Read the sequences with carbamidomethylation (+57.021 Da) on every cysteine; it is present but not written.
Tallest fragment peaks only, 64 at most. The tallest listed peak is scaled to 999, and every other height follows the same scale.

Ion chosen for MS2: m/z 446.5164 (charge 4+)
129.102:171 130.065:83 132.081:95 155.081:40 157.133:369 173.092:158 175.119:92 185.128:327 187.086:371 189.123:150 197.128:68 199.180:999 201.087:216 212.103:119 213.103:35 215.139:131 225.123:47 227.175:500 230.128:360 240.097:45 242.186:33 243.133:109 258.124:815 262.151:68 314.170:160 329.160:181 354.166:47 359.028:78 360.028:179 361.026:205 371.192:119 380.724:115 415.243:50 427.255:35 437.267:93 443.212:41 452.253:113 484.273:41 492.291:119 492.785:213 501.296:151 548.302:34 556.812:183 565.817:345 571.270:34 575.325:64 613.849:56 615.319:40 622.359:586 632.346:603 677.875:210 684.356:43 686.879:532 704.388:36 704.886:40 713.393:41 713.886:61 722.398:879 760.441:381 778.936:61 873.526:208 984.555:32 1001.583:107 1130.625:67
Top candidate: ILLAELEQLKGQGKSR
Estimated probability: 99%
Other possibilities: none
PTMs: none
Formula: C78H139N23O24
Theoretical neutral mass: 1782.0363 Da
Explained intensity: 72%
Backbone bonds with an ion: 12 of 15
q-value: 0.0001
Protein match: Vimentin (VIM, P08670)
Residues: 130-145
Taxon: Homo sapiens
Neutral mass: 1782.036 Da
Stretches of unproven order: Q12-K14
Assigned peaks:
y1	175.119
y2	262.151
y5	575.325
y6	632.346
y7	760.441
y7^2	380.724
y8	873.526
y8^2	437.267
y9	1001.583
y9^2	501.296
y10	1130.625
y10^2	565.817
y11^2	622.359
y11^3	415.243
y12^2	686.879
y13^2	722.398
y14^2	778.936
b2	227.175
y6-17	615.319
y9-17	984.555
y9-18^2	492.291
y9-17^2	492.785
y10-18^2	556.812
y11-17^2	613.849
y12-18^2	677.875
y13-18^2	713.393
y13-17^2	713.886
a2	199.180
int. LA-28	157.133
int. AE-28	173.092
int. LA	185.128
int. AE	201.087
int. EL-28	215.139
int. EL-18	225.123
int. LK	242.186
int. EL	243.133
int. LAE	314.170
int. LEQ	371.192
int. LLAE	427.255
int. AELE	443.212
int. LEQL	484.273

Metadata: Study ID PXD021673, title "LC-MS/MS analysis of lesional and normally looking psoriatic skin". Sample species: Homo sapiens. Sample details: material: healthy skin; clinical group: healthy volunteer. Digestion enzyme: trypsin. Tandem mass spectra were obtained on Q Exactive by means of HCD fragmentation.